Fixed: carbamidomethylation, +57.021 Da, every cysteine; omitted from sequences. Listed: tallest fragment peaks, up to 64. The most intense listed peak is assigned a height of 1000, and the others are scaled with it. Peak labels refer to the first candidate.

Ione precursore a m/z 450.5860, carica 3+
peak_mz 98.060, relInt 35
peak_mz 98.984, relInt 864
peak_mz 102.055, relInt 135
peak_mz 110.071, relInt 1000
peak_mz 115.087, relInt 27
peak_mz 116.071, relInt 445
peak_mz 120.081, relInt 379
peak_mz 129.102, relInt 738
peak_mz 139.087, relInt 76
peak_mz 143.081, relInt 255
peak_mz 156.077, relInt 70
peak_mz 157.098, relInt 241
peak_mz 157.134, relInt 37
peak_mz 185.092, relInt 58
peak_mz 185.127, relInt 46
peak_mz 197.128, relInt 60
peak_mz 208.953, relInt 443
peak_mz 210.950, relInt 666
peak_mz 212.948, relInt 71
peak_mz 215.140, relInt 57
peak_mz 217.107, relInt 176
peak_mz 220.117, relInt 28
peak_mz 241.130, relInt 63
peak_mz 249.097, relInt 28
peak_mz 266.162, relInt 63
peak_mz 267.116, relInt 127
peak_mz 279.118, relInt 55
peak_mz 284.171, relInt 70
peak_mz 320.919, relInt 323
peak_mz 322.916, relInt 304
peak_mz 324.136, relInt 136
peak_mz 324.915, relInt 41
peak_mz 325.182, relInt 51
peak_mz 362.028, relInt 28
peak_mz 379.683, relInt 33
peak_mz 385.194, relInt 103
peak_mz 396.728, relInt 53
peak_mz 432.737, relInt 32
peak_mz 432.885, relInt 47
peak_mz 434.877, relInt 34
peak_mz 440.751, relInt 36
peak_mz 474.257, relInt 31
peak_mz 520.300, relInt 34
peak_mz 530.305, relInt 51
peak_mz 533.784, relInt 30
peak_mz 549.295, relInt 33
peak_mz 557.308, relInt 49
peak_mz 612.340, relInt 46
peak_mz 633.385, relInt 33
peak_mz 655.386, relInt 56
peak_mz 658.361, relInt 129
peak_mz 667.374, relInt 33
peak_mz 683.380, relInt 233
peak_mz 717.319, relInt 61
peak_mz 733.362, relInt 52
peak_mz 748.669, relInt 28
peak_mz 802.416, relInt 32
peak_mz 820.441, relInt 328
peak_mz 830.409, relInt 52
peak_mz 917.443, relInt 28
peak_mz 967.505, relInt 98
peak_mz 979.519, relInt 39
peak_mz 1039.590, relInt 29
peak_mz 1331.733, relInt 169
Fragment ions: none
Candidate sequences: no reliable match
Observed mass: 1348.736 Da

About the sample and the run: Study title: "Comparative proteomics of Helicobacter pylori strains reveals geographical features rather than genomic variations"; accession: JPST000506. Sample details: organism: Helicobacter pylori. Proteins were proteolysed with trypsin.